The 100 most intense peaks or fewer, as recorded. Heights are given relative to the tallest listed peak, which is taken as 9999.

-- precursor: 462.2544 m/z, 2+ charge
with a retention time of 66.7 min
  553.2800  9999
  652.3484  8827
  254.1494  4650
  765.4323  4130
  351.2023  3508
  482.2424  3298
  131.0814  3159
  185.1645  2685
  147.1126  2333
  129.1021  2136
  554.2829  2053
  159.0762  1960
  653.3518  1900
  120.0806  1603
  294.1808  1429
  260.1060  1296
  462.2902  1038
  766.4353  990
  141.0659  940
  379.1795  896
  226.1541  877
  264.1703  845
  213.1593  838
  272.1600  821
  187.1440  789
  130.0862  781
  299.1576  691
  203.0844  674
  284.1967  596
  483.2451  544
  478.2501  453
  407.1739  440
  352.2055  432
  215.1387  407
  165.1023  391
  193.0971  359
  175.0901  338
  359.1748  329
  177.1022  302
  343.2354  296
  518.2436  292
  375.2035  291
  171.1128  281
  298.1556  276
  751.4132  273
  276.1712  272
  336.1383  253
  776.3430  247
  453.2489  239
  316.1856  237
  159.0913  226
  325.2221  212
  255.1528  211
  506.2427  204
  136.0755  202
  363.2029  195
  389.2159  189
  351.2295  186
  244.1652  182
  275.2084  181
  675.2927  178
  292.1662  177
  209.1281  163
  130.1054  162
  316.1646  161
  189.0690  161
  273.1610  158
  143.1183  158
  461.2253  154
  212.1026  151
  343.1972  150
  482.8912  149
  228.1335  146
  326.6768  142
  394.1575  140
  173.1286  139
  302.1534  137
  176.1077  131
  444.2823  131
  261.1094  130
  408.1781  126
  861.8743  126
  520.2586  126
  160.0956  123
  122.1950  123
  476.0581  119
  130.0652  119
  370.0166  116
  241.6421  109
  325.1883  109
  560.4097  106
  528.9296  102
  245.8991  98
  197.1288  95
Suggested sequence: GTLVAMGFK
Estimated confidence: secure, 99%
Runners-up: none close
Modifications: none; Formula: C42H70N10O11S; From protein: Uncharacterized protein LOC113493124 (LOC113493124, A0A7E5VEQ8); Protein positions: 498-506; Order not shown by the fragments: G1-T2
Explained peaks:
m/z 120.08: imm(F)
m/z 129.10: y1-H2O
m/z 130.09: y1-NH3
m/z 130.11: y1-H2O M+1
m/z 131.08: a2
m/z 141.07: b2-H2O
m/z 143.12: internal-VA-CO
m/z 147.11: y1
m/z 159.08: b2
m/z 171.11: internal-VA
m/z 175.09: internal-AM-CO
m/z 185.16: internal-LV-CO
m/z 187.14: internal-TL-CO
m/z 189.07: internal-MG
m/z 197.13: internal-TL-H2O
m/z 203.08: internal-AM
m/z 213.16: internal-LV
m/z 215.14: internal-TL
m/z 244.17: a3
m/z 254.15: b3-H2O
m/z 255.15: b3-H2O M+1
m/z 260.11: internal-AMG
m/z 261.11: internal-AMG M+1
m/z 272.16: b3
m/z 273.16: b3 M+1
m/z 276.17: y2-H2O
m/z 284.20: internal-LVA
m/z 294.18: y2
m/z 302.15: internal-VAM
m/z 326.68: y6^2
m/z 336.14: internal-MGF
m/z 351.20: y3
m/z 352.21: y3 M+1
m/z 359.17: internal-VAMG
m/z 407.17: internal-AMGF
m/z 408.18: internal-AMGF M+1
m/z 453.25: parent-H2O^2
m/z 482.24: y4
m/z 483.25: y4 M+1
m/z 553.28: y5
m/z 554.28: y5 M+1
m/z 652.35: y6
m/z 653.35: y6 M+1
m/z 765.43: y7
m/z 766.44: y7 M+1

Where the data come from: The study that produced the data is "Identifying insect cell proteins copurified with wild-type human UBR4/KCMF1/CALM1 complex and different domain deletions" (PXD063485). Taxonomy: Trichoplusia ni. Human UBR4/KCMF1/CALM1 E4 ubiquitin ligase complexes (wild type and deletions of the KCMF1 ZZ-DZB domain, the UBR4 BS2 domain or the UBR4 UBL domain) were purified from insect cells. LC-MS identified insect proteins that copurify with the complexes, looking for proteins lost on domain deletion. Digests with three proteases were used to map the native N-termini of the copurified proteins. Each run is a combined search result covering several complex variants. Sample details: strain: High Five cells; material: purified recombinant human UBR4/KCMF1/CALM1 complex with copurified insect proteins; extract: HisTrap affinity and size-exclusion purification. Enzyme: trypsin. Acquisition details: instrument Orbitrap Exploris 480, fragmentation HCD.